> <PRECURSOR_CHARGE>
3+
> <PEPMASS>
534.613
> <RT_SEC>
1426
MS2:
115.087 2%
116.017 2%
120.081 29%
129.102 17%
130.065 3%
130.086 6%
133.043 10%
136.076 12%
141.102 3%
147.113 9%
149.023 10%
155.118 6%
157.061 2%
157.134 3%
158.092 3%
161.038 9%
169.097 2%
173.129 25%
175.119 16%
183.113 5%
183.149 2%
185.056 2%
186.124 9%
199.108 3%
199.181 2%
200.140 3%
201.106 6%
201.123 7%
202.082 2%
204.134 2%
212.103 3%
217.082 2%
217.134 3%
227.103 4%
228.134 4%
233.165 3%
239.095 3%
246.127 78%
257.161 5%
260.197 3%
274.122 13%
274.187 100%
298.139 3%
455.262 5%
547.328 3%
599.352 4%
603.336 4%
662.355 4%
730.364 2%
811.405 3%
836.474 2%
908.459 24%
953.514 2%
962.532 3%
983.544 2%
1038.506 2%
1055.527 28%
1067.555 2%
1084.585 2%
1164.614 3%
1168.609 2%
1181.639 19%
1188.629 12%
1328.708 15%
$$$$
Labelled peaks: 120.081 Imm-F, 133.043 a1+, 158.092 y1-NH3+, 175.119 y1+, 202.082 int. NS, 212.103 int. PN, 246.127 a2+, 257.161 y2-NH3+, 274.122 b2+, 274.187 y2+, 599.352 y5+, 953.514 y8-NH3+, 1067.555 y9-NH3+, 1084.585 y9+, 1164.614 y10-NH3+, 1181.639 y10+, 1328.708 y11+
Proposed peptide: C[Carbamidomethyl]IFPNSQRPLDVR (very high, 99%)
PTMs: carbamidomethylation on C1 | Molecular formula: C69H112N22O20S | Monoisotopic mass: 1600.8144 Da | From protein: RNA-binding protein, putative (PF3D7_0823200, Q8IB66) | Precursor neutral mass: 1600.817 Da | Stretches of unproven order: C1-I2, N5-R8, P9-D11

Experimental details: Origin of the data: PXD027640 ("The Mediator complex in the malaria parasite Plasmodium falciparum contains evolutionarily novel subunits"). Sample organism: Plasmodium falciparum 3D7. Conditions of this sample: strain: 3D7; genotype: PfMed31 HA-tagged; treatment: bait: PfMed31-HA. The digestion used trypsin. These spectra were measured on Q Exactive.